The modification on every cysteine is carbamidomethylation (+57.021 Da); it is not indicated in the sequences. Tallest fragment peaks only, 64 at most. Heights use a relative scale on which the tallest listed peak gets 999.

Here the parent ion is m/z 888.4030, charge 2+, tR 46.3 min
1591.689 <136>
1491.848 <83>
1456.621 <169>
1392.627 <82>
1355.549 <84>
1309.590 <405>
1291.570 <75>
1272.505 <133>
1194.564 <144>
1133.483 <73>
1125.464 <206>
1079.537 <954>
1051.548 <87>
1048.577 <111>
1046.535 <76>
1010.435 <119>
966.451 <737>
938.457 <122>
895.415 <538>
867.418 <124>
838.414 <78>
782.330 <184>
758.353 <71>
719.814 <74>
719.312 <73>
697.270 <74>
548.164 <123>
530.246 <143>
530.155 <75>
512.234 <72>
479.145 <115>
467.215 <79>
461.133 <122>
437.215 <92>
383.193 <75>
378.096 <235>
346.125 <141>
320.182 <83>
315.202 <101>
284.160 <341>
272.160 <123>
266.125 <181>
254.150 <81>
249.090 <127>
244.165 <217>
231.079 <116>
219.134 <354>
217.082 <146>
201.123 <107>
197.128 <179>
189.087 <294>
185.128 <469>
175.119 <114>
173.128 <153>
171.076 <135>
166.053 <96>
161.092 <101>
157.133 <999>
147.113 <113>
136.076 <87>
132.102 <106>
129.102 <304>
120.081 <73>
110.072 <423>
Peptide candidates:
1) AISEELDHALN[+0.9840]DM[+15.9949]TSI, 0.99
Modified residues: deamidation on N11 and oxidation on M13
Calculated mass: 1774.7931 Da
Precursor mass error: -0.9 ppm
Backbone bonds with an ion: 13 of 15
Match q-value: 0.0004
Precursor neutral mass: 1774.791 Da
Order not shown by the fragments: A1-I2
Fragment annotation:
1591.689 <136> [y14]
1491.848 <83> [?]
1456.621 <169> [b13]
1392.627 <82> [b13-CH4SO]
1355.549 <84> [?]
1309.590 <405> [b12]
1291.570 <75> [b12-H2O]
1272.505 <133> [?]
1194.564 <144> [b11]
1133.483 <73> [y10]
1125.464 <206> [?]
1079.537 <954> [b10]
1051.548 <87> [a10]
1048.577 <111> [?]
1046.535 <76> [?]
1010.435 <119> [?]
966.451 <737> [b9]
938.457 <122> [a9]
895.415 <538> [b8]
867.418 <124> [a8]
838.414 <78> [?]
782.330 <184> [?]
758.353 <71> [b7]
719.814 <74> [b13-H2O^2]
719.312 <73> [?]
697.270 <74> [y6]
548.164 <123> [?]
530.246 <143> [b5]
530.155 <75> [?]
512.234 <72> [b5-H2O]
479.145 <115> [internal N[+0.9840]DM[+15.9949]T]
467.215 <79> [y4]
461.133 <122> [?]
437.215 <92> [internal LDHA]
383.193 <75> [b4-H2O]
378.096 <235> [internal N[+0.9840]DM[+15.9949]]
346.125 <141> [internal SEE]
320.182 <83> [y3]
315.202 <101> [?]
284.160 <341> [?]
272.160 <123> [b3]
266.125 <181> [?]
254.150 <81> [b3-H2O]
249.090 <127> [internal M[+15.9949]T]
244.165 <217> [a3]
231.079 <116> [internal M[+15.9949]T-H2O]
219.134 <354> [y2]
217.082 <146> [internal SE]
201.123 <107> [y2-H2O]
197.128 <179> [?]
189.087 <294> [internal TS]
185.128 <469> [b2]
175.119 <114> [?]
173.128 <153> [?]
171.076 <135> [internal TS-H2O]
166.053 <96> [?]
161.092 <101> [internal TS-CO]
157.133 <999> [a2]
147.113 <113> [?]
136.076 <87> [?]
132.102 <106> [y1]
129.102 <304> [?]
120.081 <73> [?]
110.072 <423> [Imm-H]

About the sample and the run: Sample source (organism): Homo sapiens. The sample: material: right atrium biopsy; clinical group: mitral valve regurgitation; fraction: 7. Enzymatic digestion was performed using trypsin. Tandem mass spectra were obtained on Q Exactive by means of HCD fragmentation.